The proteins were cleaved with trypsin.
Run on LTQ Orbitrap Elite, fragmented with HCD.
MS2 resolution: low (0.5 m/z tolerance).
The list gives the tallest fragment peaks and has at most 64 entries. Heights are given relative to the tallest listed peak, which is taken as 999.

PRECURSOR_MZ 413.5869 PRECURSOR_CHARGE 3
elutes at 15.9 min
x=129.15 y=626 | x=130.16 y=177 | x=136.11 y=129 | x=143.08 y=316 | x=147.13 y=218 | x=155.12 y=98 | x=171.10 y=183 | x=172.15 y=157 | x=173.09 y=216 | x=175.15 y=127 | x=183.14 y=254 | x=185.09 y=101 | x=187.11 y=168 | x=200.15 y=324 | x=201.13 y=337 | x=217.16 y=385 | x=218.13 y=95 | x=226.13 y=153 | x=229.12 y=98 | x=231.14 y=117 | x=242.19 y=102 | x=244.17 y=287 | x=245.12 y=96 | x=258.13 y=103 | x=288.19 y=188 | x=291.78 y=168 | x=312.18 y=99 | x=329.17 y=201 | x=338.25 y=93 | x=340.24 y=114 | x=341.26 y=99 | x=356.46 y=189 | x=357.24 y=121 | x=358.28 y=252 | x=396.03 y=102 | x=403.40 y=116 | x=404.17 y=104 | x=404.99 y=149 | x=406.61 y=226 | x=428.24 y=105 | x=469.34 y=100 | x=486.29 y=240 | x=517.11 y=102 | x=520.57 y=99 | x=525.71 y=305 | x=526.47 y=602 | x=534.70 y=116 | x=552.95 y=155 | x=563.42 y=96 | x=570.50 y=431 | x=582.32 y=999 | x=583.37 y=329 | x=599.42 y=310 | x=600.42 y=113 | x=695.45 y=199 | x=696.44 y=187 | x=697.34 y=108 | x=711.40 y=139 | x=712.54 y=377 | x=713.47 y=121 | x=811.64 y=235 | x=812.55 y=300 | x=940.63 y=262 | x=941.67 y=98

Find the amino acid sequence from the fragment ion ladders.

With a charge of 3+, the precursor at m/z 413.5869 amounts to 1237.739 Da as a neutral molecule.

y series, read from the C-terminus, starting from water plus a proton (19.018):
y1 147.13: +128.11 = K/Q
y2 244.17: +97.04 = P
y3 358.28: +114.11 = N
y4 486.29: +128.01 = K/Q
y5 599.42: +113.13 = L/I
y6 712.54: +113.12 = L/I
y7 811.64: +99.10 = V
y8 940.63: +128.99 = E
Interval from the last y ion to the full peptide (MH+): 298.12 = residues not identified by this step

With a proton (1.007) as the starting point, the b ladder from the N-terminus reads:
b2 171.10: +170.09 = a mass that would fit A + V, or G + L/I
b4 428.24: +257.14 = a mass that would fit A + W, or E + K/Q, or R + T

Given the precursor mass, the b ion at 171.10 and the y ion at 940.63 break bonds that are 128.02 apart: K/Q

Partial sequence: [170.09](K/Q)EVLL(K/Q)NP(K/Q). Read L as L or I.

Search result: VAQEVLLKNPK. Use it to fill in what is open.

170.09 = VA (calculated 170.106)
Its calculated mass is 1237.739 Da, and the precursor gives 1237.739.

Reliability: confident, 99%
Ions assigned: 147.13 y1; 244.17 y2; 358.28 y3; 486.29 y4; 599.42 y5; 712.54 y6; 811.64 y7; 406.61 y7²⁺; 940.63 y8; 570.50 y10²⁺; 171.10 b2; 428.24 b4; 129.15 y1-H2O; 340.24 y3-H2O; 469.34 y4-NH3; 695.45 y6-NH3; 143.08 a2; 600.42 y5 iso1; 713.47 y6 iso1; 941.67 y8 iso1